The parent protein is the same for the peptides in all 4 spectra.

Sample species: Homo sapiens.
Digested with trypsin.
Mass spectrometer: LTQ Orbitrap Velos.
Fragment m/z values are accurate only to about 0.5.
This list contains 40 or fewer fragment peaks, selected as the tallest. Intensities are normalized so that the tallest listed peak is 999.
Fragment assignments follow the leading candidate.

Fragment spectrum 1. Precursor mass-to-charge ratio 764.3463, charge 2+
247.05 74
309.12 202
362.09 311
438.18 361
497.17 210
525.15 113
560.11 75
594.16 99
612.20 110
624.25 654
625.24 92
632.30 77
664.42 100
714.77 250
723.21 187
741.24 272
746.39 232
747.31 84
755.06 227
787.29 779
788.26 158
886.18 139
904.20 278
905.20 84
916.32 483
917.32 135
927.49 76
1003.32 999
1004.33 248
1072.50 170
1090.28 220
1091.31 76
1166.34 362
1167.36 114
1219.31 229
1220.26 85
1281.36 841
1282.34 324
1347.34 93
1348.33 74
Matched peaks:
ion	m/z
y3	309.12
y4	438.18
y5	624.25
y6	787.29
y7	916.32
y8	1003.32
y9	1166.34
y10	1281.36
y11^2+	714.77
b2	247.05
b3	362.09
b4	525.15
b5	612.20
b6	741.24
b7	904.20
b8	1090.28
b9	1219.31
b11	1347.34
y10-H2O^2+	632.30
b5-H2O	594.16
b6-H2O	723.21
b7-H2O	886.18
a4	497.17
p-H2O^2+	755.06
y5 isotope	625.24
y6 isotope	788.26
b7 isotope	905.20
y7 isotope	917.32
y8 isotope	1004.33
b8 isotope	1091.31
y9 isotope	1167.36
b9 isotope	1220.26
y10 isotope	1282.34
b11 isotope	1348.33
Best candidate: VFDYSEYWEGAR(+6)
P(correct): 99%

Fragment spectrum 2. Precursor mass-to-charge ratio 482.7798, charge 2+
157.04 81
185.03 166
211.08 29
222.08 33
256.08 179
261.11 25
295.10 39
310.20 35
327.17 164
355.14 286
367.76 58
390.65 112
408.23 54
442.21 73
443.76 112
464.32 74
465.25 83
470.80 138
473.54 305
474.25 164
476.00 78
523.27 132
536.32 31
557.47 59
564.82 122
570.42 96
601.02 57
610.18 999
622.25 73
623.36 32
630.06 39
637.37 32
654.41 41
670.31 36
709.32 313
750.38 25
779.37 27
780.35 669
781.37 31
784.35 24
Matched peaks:
ion	m/z
y2	295.10
y3	408.23
y4	523.27
y5	610.18
y6	709.32
y7	780.35
y7^2+	390.65
b2	185.03
b3	256.08
b4	355.14
b5	442.21
b7	670.31
b8	784.35
a2	157.04
a4	327.17
p-H2O^2+	473.54
y7 isotope	781.37
Best candidate: ALAVSDLNR(+6)
P(correct): 99%

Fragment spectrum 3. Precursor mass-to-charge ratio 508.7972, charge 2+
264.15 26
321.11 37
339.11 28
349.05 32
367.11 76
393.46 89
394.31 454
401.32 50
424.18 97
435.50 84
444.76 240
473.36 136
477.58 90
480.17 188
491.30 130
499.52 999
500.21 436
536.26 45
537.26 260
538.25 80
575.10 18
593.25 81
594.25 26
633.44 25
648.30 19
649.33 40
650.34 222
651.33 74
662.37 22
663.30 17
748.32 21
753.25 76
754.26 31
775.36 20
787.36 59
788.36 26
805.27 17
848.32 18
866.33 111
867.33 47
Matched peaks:
ion	m/z
y2	264.15
y3	424.18
y4	537.26
y5	650.34
y6	787.36
y6^2+	394.31
y7^2+	444.76
y8^2+	473.36
b4	367.11
b5	480.17
b6	593.25
b7	753.25
b8	866.33
b4-H2O	349.05
b8-H2O	848.32
a4	339.11
p-H2O^2+	499.52
y4 isotope	538.25
b6 isotope	594.25
y5 isotope	651.33
b7 isotope	754.26
y6 isotope	788.36
b8 isotope	867.33
Best candidate: AGTHILC(cam)IK(+4)
P(correct): 99%

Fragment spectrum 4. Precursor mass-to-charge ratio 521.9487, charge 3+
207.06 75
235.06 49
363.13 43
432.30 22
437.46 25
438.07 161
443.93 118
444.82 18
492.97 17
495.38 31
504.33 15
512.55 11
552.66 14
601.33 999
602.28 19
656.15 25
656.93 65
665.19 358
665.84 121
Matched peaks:
ion	m/z
y8^2+	495.38
y10^2+	601.33
y11^2+	665.19
y11^3+	443.93
b2	235.06
b3	363.13
y11-H2O^3+	438.07
a2	207.06
a4	432.30
Best candidate: SFQPDTGR(+6)IEVFR(+6)
P(correct): 99%

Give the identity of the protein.
Pyruvate carboxylase, mitochondrial (PC, P11498).

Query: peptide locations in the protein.
SFQPDTGRIEVFR (386-398), AGTHILCIK (733-741), VFDYSEYWEGAR (831-842), ALAVSDLNR (1062-1070).

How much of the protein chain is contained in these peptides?
4% coverage, from 43 of 1178 residues.